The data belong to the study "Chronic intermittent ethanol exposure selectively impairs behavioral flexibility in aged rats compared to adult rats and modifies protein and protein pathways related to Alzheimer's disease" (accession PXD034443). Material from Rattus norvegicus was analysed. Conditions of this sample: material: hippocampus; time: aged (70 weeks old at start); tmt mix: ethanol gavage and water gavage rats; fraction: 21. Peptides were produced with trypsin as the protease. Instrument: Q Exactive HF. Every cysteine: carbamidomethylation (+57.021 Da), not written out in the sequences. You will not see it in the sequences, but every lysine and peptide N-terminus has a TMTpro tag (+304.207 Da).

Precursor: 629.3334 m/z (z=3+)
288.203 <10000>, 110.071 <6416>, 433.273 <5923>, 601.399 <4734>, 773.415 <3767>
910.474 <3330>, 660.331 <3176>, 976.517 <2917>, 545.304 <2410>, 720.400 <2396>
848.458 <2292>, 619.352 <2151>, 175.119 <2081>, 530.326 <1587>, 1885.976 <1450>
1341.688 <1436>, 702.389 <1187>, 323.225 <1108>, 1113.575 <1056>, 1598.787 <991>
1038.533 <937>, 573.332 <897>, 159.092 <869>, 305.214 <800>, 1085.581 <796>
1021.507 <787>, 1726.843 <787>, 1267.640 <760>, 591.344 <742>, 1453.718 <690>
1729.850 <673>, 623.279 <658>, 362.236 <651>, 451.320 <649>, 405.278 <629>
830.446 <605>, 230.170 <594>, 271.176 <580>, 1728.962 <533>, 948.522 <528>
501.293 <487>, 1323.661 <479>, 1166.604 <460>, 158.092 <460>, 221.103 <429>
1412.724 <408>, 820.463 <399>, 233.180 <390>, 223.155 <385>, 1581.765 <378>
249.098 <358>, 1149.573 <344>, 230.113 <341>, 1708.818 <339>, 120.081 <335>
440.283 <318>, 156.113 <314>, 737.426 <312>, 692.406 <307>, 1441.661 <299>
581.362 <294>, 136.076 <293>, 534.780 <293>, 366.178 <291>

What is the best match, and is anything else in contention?
QWTQQHLDAADLR [99%]

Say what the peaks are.
288.203,y2
110.071,Imm-H
433.273,b1
773.415,y7
910.474,y8
660.331,y6
976.517,b5
545.304,y5
720.400,b3
848.458,b4
619.352,b2
175.119,y1
1885.976,precursor
1341.688,b8
702.389,b3-H2O
1113.575,b6
1598.787,b11
1038.533,y9
159.092,Imm-W
305.214,cleaved tag
1085.581,a6
1021.507,y9-NH3
1267.640,y11
1453.718,y12
405.278,a1
830.446,b4-H2O
271.176,y2-NH3
948.522,a5
158.092,y1-NH3
1412.724,b9
820.463,a4
1581.765,b11-NH3
1149.573,y10-NH3
230.113,internal-TQ
692.406,a3
366.178,internal-HLD

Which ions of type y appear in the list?
y1, y2, y5, y6, y7, y8, y9, y11 and y12.

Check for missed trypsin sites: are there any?
The peptide contains none.

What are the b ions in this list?
b1, b2, b3, b4, b5, b6, b8, b9 and b11.